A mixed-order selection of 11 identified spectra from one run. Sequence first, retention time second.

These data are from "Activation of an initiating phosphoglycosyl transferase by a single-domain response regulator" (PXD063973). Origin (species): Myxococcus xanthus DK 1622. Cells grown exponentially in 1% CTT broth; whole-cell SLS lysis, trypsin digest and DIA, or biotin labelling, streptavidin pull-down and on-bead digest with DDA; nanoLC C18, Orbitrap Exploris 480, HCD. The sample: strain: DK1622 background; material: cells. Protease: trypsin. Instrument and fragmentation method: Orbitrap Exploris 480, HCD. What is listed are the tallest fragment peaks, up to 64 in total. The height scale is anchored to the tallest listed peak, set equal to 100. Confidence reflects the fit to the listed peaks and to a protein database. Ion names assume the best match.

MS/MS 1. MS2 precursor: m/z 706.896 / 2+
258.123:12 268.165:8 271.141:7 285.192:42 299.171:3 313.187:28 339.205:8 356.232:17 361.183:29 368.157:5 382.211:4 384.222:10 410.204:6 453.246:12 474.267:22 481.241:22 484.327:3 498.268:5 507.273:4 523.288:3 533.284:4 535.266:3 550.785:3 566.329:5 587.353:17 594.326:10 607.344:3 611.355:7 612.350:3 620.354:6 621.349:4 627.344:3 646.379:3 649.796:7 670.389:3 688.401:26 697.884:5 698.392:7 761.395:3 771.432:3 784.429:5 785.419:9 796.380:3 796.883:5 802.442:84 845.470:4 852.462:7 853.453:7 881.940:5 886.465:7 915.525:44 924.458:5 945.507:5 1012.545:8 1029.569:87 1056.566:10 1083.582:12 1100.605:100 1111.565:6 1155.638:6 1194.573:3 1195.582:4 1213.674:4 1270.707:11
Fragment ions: y3 +EGR = 361.183; y4 +I = 474.267; y5 +L = 587.353; y6 +T = 688.401; y7 +N = 802.442; y8 +L = 915.525; y9 +N = 1029.569; y10 +A = 1100.605; y11++ +L = 607.344; y12 +G = 1270.707; b4 = 313.187; b5 +A = 384.222; b6 +N = 498.268; b7 +L = 611.355; y6-H2O = 670.389; y7-H2O = 784.429; y7-NH3 = 785.419; y9-NH3 = 1012.545; y10-NH3 = 1083.582; y12-NH3++ = 627.344; b6-NH3 = 481.241; b7-NH3 = 594.326; a4 = 285.192; a5 = 356.232; precursor-H2O++ = 697.884; int. LAN = 299.171; precursor-H2O++ 13C = 698.392
Plausible peptides:
1) AAGLANLNTLIEGR, 99%
Elution time: 31.0 minutes

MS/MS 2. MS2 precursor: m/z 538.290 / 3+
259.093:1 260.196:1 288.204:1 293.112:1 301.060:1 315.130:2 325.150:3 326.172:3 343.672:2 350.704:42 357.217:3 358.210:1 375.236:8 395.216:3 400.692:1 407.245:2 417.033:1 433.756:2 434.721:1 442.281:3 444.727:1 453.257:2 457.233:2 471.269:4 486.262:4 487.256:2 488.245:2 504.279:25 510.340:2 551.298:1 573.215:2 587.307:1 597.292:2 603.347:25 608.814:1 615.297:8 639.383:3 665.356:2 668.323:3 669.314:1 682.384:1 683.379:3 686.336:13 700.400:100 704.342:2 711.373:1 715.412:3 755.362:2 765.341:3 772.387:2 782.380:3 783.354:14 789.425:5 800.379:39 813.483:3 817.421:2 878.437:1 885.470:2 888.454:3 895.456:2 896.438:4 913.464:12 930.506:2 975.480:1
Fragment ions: y2 +LR = 288.204; y3 +S = 375.236; y4 +E = 504.279; y5 +V = 603.347; y6 +P = 700.400; y6++ = 350.704; y7 +L = 813.483; y7++ = 407.245; b3 +KVE = 357.217; b5 +EE = 615.297; b6 +A = 686.336; b6++ = 343.672; b7 +N = 800.379; b7++ = 400.692; b8 +L = 913.464; b8++ = 457.233; y3-NH3 = 358.210; y4-NH3 = 487.256; y6-H2O = 682.384; y6-NH3 = 683.379; b5-H2O = 597.292; b6-H2O = 668.323; b6-NH3 = 669.314; b7-NH3 = 783.354; b8-H2O = 895.456; b8-NH3 = 896.438; a5 = 587.307; a7 = 772.387; a8 = 885.470; int. EE = 259.093; int. EAN = 315.130; int. PVE = 326.172
Plausible peptides:
1) KVEEEANLPVESLR, 99%
Elution time: 20.7 minutes

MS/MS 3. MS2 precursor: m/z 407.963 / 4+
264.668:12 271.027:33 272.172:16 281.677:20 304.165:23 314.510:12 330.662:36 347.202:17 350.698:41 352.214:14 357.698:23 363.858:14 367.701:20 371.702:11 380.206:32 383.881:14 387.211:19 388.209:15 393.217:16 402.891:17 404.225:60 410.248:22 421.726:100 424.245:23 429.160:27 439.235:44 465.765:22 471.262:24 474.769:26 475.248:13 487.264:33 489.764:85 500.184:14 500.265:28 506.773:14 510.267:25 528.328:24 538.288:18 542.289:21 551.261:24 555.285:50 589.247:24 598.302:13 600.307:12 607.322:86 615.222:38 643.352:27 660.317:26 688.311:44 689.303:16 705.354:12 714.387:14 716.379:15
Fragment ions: y2 +PR = 272.172; y5 +GAK = 528.328; y5++ = 264.668; y6 +D = 643.352; y7 +A = 714.387; y7++ = 357.698; y8++ +A = 393.217; y9++ +G = 421.726; y10++ +V = 471.262; y10+++ = 314.510; b5 = 589.247; b6 +V = 688.311; b11++ = 551.261; y13-NH3++ = 598.302; a6 = 660.317
Plausible peptides:
1) MERDGVVGAADGAKPR, 90%
Elution time: 11.0 minutes

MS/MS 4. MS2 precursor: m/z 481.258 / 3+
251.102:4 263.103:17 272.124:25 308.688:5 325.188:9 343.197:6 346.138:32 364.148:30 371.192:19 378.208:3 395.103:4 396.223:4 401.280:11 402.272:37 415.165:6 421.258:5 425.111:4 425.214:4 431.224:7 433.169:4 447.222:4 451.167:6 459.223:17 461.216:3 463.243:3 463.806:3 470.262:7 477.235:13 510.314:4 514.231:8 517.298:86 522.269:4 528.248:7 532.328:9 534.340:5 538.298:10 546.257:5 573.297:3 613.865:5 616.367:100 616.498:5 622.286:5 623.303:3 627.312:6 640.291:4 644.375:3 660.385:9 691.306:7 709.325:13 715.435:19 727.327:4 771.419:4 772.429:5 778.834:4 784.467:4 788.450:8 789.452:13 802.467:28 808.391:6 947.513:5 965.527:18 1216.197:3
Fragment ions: y4 = 402.272; y5 +D = 517.298; y6 +V = 616.367; y6++ = 308.688; y7 +V = 715.435; y8 +S = 802.467; y9 +Y = 965.527; b2 +DF = 263.103; b3 +T = 364.148; b4 +L = 477.235; b5 +Y = 640.291; b6 +S = 727.327; y9-H2O = 947.513; b3-H2O = 346.138; b4-H2O = 459.223; b5-H2O = 622.286; b6-H2O = 709.325; b7-H2O = 808.391; int. YS = 251.102; int. VDG = 272.124; int. VVDG = 371.192
Plausible peptides:
1) DFTLYSVVDGVVK, 99%
Likely also present: AAAPNLLQQMLLR, charge 3, m/z 480.28; its peaks: b5 = 425.214; y4 = 532.328; b6 = 538.298; y5 = 660.385; y6 = 788.450
Elution time: 37.3 minutes

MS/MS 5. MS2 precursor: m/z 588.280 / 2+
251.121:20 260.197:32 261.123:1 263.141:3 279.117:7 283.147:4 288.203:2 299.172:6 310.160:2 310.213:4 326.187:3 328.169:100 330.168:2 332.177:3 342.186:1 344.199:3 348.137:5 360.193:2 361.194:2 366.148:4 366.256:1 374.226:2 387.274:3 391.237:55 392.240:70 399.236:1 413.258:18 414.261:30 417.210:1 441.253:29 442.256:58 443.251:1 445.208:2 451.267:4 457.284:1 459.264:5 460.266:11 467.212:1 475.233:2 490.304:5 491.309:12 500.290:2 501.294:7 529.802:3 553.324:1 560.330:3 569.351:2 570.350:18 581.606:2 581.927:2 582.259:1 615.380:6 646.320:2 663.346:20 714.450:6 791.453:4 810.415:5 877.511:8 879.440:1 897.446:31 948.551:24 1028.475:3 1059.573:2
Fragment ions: y2 +IR = 288.203; y3 +Y = 451.267; y5 +PD = 663.346; y5++ = 332.177; y6 +F = 810.415; y7 +S = 897.446; b2 +FM = 279.117; b3 +S = 366.148; y5-NH3 = 646.320; y7-H2O = 879.440; b3-H2O = 348.137; a2 = 251.121
Plausible peptides:
1) FMSFPDYIR, 99%
Likely also present: VQAYVLDVLR, charge 2, m/z 588.34; its peaks: b3 = 299.172; y3 = 387.274; y5 = 615.380; y6 = 714.450; y7 = 877.511; y8 = 948.551
Elution time: 31.1 minutes

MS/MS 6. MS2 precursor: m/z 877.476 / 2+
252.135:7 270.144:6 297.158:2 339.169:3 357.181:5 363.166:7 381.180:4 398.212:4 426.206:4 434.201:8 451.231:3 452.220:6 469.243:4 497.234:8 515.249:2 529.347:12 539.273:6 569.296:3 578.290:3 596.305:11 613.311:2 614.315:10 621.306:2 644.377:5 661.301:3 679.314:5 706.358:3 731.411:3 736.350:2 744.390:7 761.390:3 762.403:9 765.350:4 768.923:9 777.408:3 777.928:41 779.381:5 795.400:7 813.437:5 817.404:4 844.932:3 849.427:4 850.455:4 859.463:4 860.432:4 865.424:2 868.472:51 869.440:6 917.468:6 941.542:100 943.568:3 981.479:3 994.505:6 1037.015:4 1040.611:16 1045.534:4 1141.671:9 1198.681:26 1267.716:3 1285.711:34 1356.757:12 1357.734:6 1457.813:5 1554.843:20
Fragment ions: y5 = 529.347; y6 +D = 644.377; y9 +PTV = 941.542; y10 +V = 1040.611; y11 +T = 1141.671; y12 +G = 1198.681; y13 +S = 1285.711; y14 +A = 1356.757; y15 +T = 1457.813; y16 +P = 1554.843; y16++ = 777.928; y17++ +A = 813.437; b3 +QAP = 297.158; b5 +TA = 469.243; y13-H2O = 1267.716; y16-H2O++ = 768.923; b4-NH3 = 381.180; b5-H2O = 451.231; b5-NH3 = 452.220; b9-H2O = 795.400; precursor-H2O++ = 868.472; int. APT-H2O = 252.135; int. APT = 270.144; int. PTASGT = 515.249
Plausible peptides:
1) QAPTASGTVPTVDLGLAR, 99%
Elution time: 27.1 minutes

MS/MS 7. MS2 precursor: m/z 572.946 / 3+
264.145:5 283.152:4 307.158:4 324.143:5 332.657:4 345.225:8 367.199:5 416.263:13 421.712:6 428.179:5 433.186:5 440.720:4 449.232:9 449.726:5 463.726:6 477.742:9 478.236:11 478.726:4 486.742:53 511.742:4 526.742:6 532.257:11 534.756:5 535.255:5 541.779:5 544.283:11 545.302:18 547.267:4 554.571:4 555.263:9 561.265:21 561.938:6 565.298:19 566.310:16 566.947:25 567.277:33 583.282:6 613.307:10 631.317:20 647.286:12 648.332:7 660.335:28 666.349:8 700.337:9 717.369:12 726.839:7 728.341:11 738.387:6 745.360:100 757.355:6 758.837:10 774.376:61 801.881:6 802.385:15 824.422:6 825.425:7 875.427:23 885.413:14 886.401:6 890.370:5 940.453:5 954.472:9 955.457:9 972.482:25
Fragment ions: y3 +GIR = 345.225; y4 +A = 416.263; y5 +E = 545.302; y6 +D = 660.335; y7 +N = 774.376; y8 +T = 875.427; y9 +P = 972.482; y9++ = 486.742; b6 = 544.283; b7 +S = 631.317; b8 +N = 745.360; b9++ +P = 421.712; y7-NH3 = 757.355; y9-H2O = 954.472; y9-NH3 = 955.457; y9-H2O++ = 477.742; y9-NH3++ = 478.236; y10-H2O++ = 534.756; y10-NH3++ = 535.255; b7-H2O = 613.307; b7-H2O++ = 307.158; b8-NH3 = 728.341; b10-NH3++ = 463.726; a8 = 717.369; precursor-H2O+++ = 566.947; precursor-NH3+++ = 567.277; int. PTND = 428.179
Plausible peptides:
1) GRVGSSSNPTNDEAGIR, 99%
Likely also present: RM(ox)EVDQDSATPTYGK, charge 3, m/z 571.93; its peaks: y3 = 367.199; b3 = 433.186; b4 = 532.257; y5 = 565.298; b5 = 647.286; y6 = 666.349; y8 = 824.422; b7 = 890.370
Elution time: 10.9 minutes

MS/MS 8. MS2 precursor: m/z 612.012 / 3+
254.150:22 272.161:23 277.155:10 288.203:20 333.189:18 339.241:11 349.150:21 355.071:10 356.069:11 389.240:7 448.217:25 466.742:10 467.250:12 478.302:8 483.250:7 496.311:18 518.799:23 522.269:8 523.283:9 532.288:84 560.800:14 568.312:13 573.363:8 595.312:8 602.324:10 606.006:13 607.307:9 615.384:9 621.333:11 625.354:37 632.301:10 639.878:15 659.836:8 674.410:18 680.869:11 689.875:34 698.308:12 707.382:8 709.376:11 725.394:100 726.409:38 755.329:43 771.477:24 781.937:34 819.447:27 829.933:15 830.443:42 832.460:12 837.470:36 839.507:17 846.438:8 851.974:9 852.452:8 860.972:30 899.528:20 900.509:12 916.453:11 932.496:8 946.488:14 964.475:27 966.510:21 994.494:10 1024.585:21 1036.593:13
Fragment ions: y2 +LR = 288.203; y5 +VVE = 615.384; y7 +GV = 771.477; y8 +Q = 899.528; y9 +H = 1036.593; y9++ = 518.799; y12++ +GGV = 625.354; y13++ +E = 689.875; y14++ +A = 725.394; y15++ +L = 781.937; y16++ +T = 832.460; y17++ +G = 860.972; b3 +LGT = 272.161; y13-H2O++ = 680.869; y17-H2O++ = 851.974; y17-NH3++ = 852.452; b3-H2O = 254.150; precursor-H2O+++ = 606.006
Plausible peptides:
1) LGTLAEGGVHQGVVVELR, 99%
Elution time: 24.2 minutes

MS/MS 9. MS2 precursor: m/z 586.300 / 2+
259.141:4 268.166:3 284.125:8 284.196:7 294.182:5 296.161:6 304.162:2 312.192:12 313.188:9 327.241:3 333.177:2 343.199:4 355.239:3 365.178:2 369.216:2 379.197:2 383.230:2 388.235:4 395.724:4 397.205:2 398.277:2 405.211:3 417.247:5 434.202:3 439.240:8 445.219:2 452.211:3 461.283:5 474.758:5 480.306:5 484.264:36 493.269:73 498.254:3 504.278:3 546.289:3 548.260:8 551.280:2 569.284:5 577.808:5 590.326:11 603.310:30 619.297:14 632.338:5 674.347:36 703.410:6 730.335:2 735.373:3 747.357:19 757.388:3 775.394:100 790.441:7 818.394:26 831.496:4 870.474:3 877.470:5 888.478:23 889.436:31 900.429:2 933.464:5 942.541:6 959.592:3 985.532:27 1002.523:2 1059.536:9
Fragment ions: y2 +ER = 304.162; y3 +I = 417.247; y4 +E = 546.289; y5 +G = 603.310; y6 +A = 674.347; y7 +T = 775.394; y8 +L = 888.478; y9 +P = 985.532; y9++ = 493.269; b3 +GEP = 284.125; b4 +L = 397.205; b5 +T = 498.254; y7-H2O = 757.388; y8-H2O = 870.474; y9-H2O++ = 484.264; b4-H2O = 379.197; b6-H2O = 551.280; a4 = 369.216; int. PLT-H2O = 294.182; int. PLT = 312.192; int. LTAG = 343.199; int. PLTA = 383.230
Plausible peptides:
1) GEPLTAGEIER, 99%
Elution time: 17.5 minutes

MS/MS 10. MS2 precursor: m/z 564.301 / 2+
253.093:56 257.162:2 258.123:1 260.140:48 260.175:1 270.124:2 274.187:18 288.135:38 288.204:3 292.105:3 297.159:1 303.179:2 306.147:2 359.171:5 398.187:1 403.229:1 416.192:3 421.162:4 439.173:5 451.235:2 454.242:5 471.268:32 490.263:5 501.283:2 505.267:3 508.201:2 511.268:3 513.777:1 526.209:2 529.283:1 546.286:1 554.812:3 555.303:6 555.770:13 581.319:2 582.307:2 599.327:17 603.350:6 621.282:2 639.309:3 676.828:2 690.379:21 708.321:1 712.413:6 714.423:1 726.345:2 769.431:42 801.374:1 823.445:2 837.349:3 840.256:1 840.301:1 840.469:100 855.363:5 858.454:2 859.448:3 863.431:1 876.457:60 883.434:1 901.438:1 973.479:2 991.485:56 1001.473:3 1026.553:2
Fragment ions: y2 +QR = 303.179; y4 +PA = 471.268; y5 +Q = 599.327; y6 +L = 712.413; y7 +G = 769.431; y8 +A = 840.469; y9 +W = 1026.553; y9++ = 513.777; b2 +TW = 288.135; b3 +A = 359.171; b4 +G = 416.192; b5 +L = 529.283; y4-NH3 = 454.242; y8-NH3 = 823.445; y9-NH3++ = 505.267; b2-H2O = 270.124; b4-H2O = 398.187; b5-H2O = 511.268; a2 = 260.140; a5 = 501.283; int. WA = 258.123
Plausible peptides:
1) TWAGLQPAQR, 99%
Likely also present: HDWSLSEVR, charge 2, m/z 564.77; its peaks: b2 = 253.093; y2 = 274.187; y3 = 403.229; b3 = 439.173; y4 = 490.263; y5 = 603.350; y6 = 690.379; b7 = 855.363; y7 = 876.457; y8 = 991.485
Elution time: 19.3 minutes

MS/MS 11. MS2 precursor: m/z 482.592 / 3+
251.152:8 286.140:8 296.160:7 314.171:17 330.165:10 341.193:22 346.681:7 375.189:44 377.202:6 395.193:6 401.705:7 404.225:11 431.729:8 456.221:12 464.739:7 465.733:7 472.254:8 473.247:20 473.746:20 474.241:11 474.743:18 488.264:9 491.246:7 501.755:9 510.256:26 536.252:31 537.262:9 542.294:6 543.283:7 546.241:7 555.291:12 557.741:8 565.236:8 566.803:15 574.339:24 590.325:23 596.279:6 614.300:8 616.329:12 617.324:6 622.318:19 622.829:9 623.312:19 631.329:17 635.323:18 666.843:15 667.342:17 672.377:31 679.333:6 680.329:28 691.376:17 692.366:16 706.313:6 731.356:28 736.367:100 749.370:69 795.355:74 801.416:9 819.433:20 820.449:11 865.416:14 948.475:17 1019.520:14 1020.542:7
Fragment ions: y5 = 590.325; y6 +T = 691.376; y7 +Q = 819.433; y8 +E = 948.475; y8++ = 474.743; y9 +A = 1019.520; y9++ = 510.256; y10++ +L = 566.803; y11++ +E = 631.329; y12++ +A = 666.843; b3 +LAE = 314.171; y7-H2O = 801.416; y7-NH3++ = 401.705; y8-H2O++ = 465.733; y11-H2O++ = 622.318; b3-H2O = 296.160; y12++ 13C = 667.342
Plausible peptides:
1) LAELAEQTGETKR, 99%
Elution time: 13.0 minutes